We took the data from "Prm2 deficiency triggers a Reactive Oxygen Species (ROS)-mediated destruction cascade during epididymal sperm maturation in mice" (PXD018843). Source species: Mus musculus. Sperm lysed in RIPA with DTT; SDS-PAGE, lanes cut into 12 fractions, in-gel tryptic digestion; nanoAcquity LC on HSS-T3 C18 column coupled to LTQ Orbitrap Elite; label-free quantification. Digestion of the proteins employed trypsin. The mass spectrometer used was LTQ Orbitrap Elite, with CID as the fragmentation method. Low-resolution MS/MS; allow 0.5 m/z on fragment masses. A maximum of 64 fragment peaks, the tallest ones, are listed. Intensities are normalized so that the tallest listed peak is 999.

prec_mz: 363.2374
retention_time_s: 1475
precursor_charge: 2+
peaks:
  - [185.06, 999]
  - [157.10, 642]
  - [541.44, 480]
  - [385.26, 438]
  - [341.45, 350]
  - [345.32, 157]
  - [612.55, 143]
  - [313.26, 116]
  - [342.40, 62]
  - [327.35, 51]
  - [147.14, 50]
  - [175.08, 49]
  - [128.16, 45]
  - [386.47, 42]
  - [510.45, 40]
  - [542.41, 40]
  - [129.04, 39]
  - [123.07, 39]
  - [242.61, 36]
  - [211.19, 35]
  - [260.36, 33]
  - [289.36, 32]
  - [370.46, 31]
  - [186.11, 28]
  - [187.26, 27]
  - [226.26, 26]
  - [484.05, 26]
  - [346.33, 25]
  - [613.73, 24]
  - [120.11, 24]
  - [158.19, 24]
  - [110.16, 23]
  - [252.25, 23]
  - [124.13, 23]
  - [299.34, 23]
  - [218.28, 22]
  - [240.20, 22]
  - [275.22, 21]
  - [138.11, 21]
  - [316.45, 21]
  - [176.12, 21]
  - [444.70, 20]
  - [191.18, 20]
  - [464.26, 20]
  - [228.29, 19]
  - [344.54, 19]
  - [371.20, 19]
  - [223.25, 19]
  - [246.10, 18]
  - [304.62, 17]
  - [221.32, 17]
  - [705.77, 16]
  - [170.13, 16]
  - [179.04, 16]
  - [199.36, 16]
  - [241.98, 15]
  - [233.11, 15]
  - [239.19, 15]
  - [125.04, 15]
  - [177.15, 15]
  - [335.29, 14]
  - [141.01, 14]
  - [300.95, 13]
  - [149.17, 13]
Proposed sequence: IAGVPLR
ID confidence: 95%
Calculated mass: 724.4596 Da; Mass error: +0.9 ppm; Intensity explained: 69%; Bond coverage: 4 of 6; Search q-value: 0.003; Cleavage: one end was not made by the enzyme; Order taken from the database: G3-V4, P5-L6
Labelled peaks:
185.06  b2
157.10  a2 or y1-H2O
541.44  y5
385.26  y3
341.45  b4
612.55  y6
313.26  a4
175.08  y1
542.41  y5 13C
613.73  y6 13C